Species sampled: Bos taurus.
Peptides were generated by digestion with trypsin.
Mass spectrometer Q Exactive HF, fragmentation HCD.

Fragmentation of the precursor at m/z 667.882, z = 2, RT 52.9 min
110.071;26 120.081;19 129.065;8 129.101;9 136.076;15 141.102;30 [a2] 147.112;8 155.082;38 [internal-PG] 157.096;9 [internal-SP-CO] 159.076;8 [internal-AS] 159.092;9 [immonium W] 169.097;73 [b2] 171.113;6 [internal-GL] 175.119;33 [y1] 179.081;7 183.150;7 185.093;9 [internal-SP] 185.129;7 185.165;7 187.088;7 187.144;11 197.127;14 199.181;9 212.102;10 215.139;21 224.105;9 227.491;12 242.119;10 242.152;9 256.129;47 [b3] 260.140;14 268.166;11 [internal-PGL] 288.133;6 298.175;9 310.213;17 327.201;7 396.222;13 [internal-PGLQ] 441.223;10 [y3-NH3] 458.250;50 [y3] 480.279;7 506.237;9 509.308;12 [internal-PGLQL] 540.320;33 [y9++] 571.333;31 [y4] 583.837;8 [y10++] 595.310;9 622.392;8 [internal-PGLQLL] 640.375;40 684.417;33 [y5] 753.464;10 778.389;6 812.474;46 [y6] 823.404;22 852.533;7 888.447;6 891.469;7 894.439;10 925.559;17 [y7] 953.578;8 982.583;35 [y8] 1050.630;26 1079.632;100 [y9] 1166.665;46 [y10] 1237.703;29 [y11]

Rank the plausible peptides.
PASPGLQLLPWR (confident, 99%)

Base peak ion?
What appears at m/z 1079.632 is y9, namely the last 9 residues (PGLQLLPWR), charge 1+.

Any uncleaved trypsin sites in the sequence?
No, none.

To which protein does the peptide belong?
Protein phosphatase 1 regulatory subunit 13 like (PPP1R13L, F6RNH4), residues 365 to 376.